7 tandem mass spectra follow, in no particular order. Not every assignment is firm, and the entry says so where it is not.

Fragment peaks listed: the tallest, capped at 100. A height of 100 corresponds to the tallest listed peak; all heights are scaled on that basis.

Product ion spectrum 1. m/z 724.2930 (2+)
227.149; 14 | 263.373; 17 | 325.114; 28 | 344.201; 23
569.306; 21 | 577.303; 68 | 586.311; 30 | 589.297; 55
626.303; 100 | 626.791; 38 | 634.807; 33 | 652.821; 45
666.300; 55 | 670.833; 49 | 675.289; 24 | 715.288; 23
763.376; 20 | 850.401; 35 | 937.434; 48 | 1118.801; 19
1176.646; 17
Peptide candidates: {"QSS[+79.9663]GASSSSFSSSR[+6.0201]": "50%", "QS[+79.9663]SGASSSSFSSSR[+6.0201]": "35%"}
Peaks accounted for under the best match: 589.297 y5; 937.434 y9; 850.401 y8; 715.288 precursor-H2O^2+; 763.376 y7

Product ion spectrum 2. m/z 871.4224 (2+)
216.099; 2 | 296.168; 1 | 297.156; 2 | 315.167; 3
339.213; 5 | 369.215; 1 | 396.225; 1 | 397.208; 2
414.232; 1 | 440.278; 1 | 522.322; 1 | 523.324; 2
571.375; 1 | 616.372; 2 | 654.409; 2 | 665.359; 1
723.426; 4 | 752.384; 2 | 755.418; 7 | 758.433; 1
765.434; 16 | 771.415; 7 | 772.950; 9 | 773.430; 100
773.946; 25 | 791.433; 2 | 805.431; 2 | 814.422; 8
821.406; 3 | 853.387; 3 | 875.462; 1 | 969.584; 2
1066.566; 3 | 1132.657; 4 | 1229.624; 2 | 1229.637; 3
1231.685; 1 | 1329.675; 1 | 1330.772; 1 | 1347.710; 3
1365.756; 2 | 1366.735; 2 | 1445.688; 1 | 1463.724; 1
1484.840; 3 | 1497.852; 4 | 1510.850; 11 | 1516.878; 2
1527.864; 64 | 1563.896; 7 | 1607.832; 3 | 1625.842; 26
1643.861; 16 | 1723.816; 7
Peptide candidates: {"QSVVYGGK[+4.0251]S[+79.9663]T[+79.9663]IR[+6.0201]DR[+6.0201]": "60%", "QSVVY[+79.9663]GGK[+4.0251]ST[+79.9663]IR[+6.0201]DR[+6.0201]": "25%"}
Peaks accounted for under the best match: 821.406 y6-H3PO4; 315.167 b3; 297.156 b3-H2O; 397.208 b4-NH3; 216.099 b2; 654.409 y5-H3PO4; 752.384 y5; 414.232 b4; 296.168 y2; 1463.724 b13-H3PO4; 665.359 y11-H3PO4^2+; 440.278 y3-H2O; 396.225 b4-H2O; 571.375 y4

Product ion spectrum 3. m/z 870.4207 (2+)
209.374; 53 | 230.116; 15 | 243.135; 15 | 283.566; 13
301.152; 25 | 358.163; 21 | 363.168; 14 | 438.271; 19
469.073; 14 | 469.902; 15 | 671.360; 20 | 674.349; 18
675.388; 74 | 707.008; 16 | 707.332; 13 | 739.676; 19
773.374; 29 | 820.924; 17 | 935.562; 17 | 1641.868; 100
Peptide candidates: {"TQAYQDQK[+4.0251]PGT[+79.9663]SGLR[+6.0201]": "55%", "TQAYQDQK[+4.0251]PGTS[+79.9663]GLR[+6.0201]": "35%"}
Peaks accounted for under the best match: 675.388 y7-H3PO4; 773.374 y7; 301.152 b3; 671.360 y12-H3PO4^2+; 438.271 y4; 935.562 y9-H3PO4; 230.116 b2; 363.168 internal-QAY

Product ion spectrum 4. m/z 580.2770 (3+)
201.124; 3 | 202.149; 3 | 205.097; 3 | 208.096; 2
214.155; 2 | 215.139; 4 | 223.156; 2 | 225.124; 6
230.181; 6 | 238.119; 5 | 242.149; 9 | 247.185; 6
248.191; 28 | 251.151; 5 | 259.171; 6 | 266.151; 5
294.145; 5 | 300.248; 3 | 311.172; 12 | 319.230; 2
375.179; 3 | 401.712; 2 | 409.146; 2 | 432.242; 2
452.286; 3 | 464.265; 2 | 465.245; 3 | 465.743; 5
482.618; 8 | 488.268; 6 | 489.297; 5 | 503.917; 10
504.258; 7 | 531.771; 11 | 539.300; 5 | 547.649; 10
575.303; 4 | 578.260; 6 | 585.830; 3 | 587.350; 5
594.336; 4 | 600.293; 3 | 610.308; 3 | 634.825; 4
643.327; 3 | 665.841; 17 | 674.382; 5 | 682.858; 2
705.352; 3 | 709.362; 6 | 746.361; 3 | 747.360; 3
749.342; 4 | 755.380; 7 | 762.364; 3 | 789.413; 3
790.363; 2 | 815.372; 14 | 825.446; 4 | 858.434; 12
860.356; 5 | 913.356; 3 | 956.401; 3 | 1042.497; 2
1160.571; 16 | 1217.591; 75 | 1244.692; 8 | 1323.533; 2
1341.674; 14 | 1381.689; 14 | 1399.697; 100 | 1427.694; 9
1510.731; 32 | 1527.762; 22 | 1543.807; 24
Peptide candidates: {"LQS[+79.9663]IGTENTEENR[+6.0201]R[+6.0201]": "90%"}
Peaks accounted for: 1399.697 y12-H3PO4; 1217.591 y10; 1527.762 y13-H3PO4; 665.841 y11^2+; 1160.571 y9; 311.172 b3-H3PO4; 242.149 b2; 225.124 b2-NH3; 465.743 y7^2+; 749.342 y12^2+; 600.293 y10-H2O^2+; 1042.497 y8-NH3; 214.155 a2; 409.146 b3

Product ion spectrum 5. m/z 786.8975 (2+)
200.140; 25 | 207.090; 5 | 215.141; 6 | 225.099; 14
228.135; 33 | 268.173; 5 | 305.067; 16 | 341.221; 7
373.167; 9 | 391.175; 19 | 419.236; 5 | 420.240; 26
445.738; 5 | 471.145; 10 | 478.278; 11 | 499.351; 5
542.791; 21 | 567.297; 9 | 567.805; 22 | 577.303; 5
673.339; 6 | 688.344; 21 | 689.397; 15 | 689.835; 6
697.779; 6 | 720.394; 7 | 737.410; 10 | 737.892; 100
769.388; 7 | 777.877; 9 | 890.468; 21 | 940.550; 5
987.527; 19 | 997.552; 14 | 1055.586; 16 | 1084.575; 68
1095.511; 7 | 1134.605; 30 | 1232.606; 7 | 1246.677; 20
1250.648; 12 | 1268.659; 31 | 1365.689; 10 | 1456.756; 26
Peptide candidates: {"NIIHGSDSVK[+4.0251]S[+79.9663]AEK[+4.0251]": "60%"}
Peaks accounted for: 228.135 b2; 1134.605 y11-H3PO4; 420.240 y4-H3PO4; 200.140 a2; 567.805 y11-H3PO4^2+; 1055.586 b10; 997.552 y10-H3PO4; 478.278 b4; 341.221 b3; 1095.511 y10; 673.339 y12^2+

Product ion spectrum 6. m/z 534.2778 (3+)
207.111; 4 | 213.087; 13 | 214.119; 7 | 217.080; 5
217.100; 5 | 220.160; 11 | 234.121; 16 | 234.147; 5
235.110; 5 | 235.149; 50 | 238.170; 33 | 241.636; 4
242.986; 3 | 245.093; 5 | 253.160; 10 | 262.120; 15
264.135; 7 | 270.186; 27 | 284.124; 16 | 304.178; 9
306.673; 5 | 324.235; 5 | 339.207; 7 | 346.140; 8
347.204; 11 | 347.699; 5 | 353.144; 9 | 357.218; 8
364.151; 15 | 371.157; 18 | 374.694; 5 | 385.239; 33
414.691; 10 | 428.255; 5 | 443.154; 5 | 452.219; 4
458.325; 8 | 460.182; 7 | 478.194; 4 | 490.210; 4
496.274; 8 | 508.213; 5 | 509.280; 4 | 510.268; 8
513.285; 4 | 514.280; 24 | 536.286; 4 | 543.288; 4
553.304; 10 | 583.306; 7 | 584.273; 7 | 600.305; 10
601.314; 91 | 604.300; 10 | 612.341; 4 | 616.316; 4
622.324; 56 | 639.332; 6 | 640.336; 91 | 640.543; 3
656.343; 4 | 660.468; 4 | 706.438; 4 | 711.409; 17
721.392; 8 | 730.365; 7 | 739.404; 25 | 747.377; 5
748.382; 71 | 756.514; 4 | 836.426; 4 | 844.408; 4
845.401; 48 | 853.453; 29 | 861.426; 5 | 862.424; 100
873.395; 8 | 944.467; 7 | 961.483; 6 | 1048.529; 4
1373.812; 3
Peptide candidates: {"K[+4.0251]HPDASVNFSEFSK[+4.0251]": "99%"}
Peaks accounted for: 862.424 y7; 601.314 y5; 640.336 b6; 748.382 y6; 622.324 b6-H2O; 845.401 y7-NH3; 238.170 y2; 385.239 y3; 853.453 b8; 270.186 b2; 739.404 b7; 514.280 y4; 371.157 internal-PDAS; 711.409 a7; 284.124 internal-PDA; 262.120 internal-NF; 364.151 internal-FSE; 213.087 internal-PD; 220.160 y2-H2O; 553.304 b5; 253.160 b2-NH3; 721.392 b7-H2O; 496.274 y4-H2O; 346.140 internal-FSE-H2O; 730.365 y6-H2O; 944.467 y8-NH3; 214.119 internal-VN; 583.306 y5-H2O; 235.110 internal-FS; 217.080 internal-SE; 374.694 y6^2+; 844.408 y7-H2O; 478.194 internal-NFSE; 207.111 internal-FS-CO; 241.636 b4^2+; 836.426 b8-NH3; 612.341 a6; 1048.529 y9

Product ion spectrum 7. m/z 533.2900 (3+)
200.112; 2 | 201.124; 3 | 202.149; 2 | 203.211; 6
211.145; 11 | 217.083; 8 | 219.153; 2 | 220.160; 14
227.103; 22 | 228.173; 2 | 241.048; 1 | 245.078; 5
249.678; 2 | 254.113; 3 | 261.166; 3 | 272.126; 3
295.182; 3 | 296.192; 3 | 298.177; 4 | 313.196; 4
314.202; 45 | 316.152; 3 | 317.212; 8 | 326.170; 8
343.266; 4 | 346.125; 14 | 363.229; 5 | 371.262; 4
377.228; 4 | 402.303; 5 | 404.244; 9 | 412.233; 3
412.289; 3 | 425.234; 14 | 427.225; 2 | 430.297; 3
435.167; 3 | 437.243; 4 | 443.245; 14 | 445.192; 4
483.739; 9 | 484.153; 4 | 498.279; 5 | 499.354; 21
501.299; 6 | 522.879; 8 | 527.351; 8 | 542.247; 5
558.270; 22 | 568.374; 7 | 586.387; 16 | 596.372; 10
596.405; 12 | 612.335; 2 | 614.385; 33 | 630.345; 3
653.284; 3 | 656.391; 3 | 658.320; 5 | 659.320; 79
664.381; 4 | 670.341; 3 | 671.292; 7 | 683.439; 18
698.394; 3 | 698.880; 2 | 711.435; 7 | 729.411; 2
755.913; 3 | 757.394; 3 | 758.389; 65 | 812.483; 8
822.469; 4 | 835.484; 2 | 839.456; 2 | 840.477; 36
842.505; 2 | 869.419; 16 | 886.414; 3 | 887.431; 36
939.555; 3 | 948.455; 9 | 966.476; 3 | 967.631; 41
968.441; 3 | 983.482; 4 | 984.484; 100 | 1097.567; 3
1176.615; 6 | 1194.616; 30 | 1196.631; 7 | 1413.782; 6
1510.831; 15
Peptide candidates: {"SPSK[+4.0251]PLPEVTDEYK[+4.0251]": "99%"}
Peaks accounted for: 984.484 y8; 659.320 y5; 758.389 y6; 314.202 y2; 840.477 b8; 887.431 y7; 614.385 b6; 1194.616 y10; 227.103 internal-PE; 558.270 y4; 683.439 a7; 586.387 a6; 869.419 y7-H2O; 1510.831 y13; 346.125 internal-TDE; 425.234 y3-H2O; 443.245 y3; 220.160 internal-SK[+4.0251]; 211.145 internal-PL; 596.372 b6-H2O; 483.739 y8-H2O^2+; 404.244 b4; 217.083 internal-TD; 812.483 a8; 317.212 internal-PSK[+4.0251]; 326.170 internal-PEV; 527.351 internal-PSK[+4.0251]PL; 671.292 internal-PEVTDE; 711.435 b7; 1413.782 y12; 1176.615 y10-H2O; 501.299 b5; 245.078 internal-DE; 542.247 internal-PEVTD; 343.266 internal-K[+4.0251]PL; 437.243 internal-PLPE; 822.469 b8-H2O; 445.192 internal-EVTD; 755.913 y13^2+; 966.476 y8-H2O; 412.233 b8-NH3^2+; 254.113 b3-H2O; 296.192 y2-H2O; 1097.567 y9; 272.126 b3; 316.152 internal-VTD; 698.394 y12-H2O^2+; 430.297 internal-SK[+4.0251]PL; 201.124 internal-VT; 939.555 b9; 698.880 y12-NH3^2+; 202.149 internal-SK[+4.0251]-H2O

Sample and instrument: Source species: Homo sapiens. Enzymatic digestion was performed using trypsin. Spectra were acquired on Q Exactive HF-X. Fragment peaks have been charge-reduced to 1+ wherever their charge could be determined.